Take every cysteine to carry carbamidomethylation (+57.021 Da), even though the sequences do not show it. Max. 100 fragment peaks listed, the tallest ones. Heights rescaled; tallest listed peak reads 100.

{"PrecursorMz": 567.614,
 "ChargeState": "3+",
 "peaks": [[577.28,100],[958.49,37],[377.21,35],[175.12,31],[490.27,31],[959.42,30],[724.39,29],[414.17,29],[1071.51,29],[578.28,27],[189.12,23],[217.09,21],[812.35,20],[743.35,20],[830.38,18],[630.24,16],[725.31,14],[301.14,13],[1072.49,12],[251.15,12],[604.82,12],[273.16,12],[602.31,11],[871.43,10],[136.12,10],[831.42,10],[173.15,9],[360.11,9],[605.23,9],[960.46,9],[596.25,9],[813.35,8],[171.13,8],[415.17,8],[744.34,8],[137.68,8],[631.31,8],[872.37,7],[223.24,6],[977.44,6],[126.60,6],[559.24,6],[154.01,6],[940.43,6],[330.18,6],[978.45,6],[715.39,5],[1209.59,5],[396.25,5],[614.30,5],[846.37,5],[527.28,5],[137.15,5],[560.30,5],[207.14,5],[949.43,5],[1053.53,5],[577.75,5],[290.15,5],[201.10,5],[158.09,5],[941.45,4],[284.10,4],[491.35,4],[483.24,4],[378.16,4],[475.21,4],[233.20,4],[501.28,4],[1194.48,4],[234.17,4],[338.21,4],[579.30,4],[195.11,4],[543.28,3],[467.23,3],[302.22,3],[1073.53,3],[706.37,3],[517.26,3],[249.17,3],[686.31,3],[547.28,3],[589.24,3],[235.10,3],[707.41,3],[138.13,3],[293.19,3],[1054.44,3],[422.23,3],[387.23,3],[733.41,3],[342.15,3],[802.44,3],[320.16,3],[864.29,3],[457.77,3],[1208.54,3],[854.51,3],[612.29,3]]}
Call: SEIYHLSFFSISDR
Confidence: near certain
Molecular formula: C78H113N19O24
Explained intensity: 61%
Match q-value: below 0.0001
Organism: Trichodesmium erythraeum
Observed mass: 1699.820 Da
Order taken from the database: S1-E2
Peak assignments:
y_1 175.12
y_2 290.15
y_3 377.21
y_4 490.27
y_5 577.28
y_6 724.39
y_7 871.43
y_8 958.49
y_9 1071.51
y_10 1208.54
y_10++ 604.82
y_11++ 686.31
b_2 217.09
b_3 330.18
b_5 630.24
b_6 743.35
b_7 830.38
b_8 977.44
y_1-NH3 158.09
y_2-NH3 273.16
y_3-NH3 360.11
y_5-H2O 559.24
y_9-H2O 1053.53
b_4-H2O 475.21
b_5-H2O 612.29
b_7-H2O 812.35
a_5 602.31
a_2 or y_3++ 189.12
y_10-NH3++ or y_10-H2O++ 596.25
immonium Y 136.12
y_3 13C 378.16
y_4 13C 491.35
b_5 13C 631.31
b_6 13C 744.34
b_7-H2O 13C 813.35
b_7 13C 831.42
y_7 13C 872.37
y_9-H2O 13C 1054.44
y_9 13C 1072.49

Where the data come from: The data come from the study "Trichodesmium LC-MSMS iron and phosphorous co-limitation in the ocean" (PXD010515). Sample origin: Trichodesmium erythraeum IMS101. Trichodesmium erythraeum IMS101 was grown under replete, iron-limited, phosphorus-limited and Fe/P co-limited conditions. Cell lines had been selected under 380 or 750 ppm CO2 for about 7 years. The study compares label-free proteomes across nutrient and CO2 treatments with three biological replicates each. Sample conditions: strain: IMS101. Protease used: trypsin. Measured on Orbitrap Fusion. Fragment tolerance: 0.5 m/z.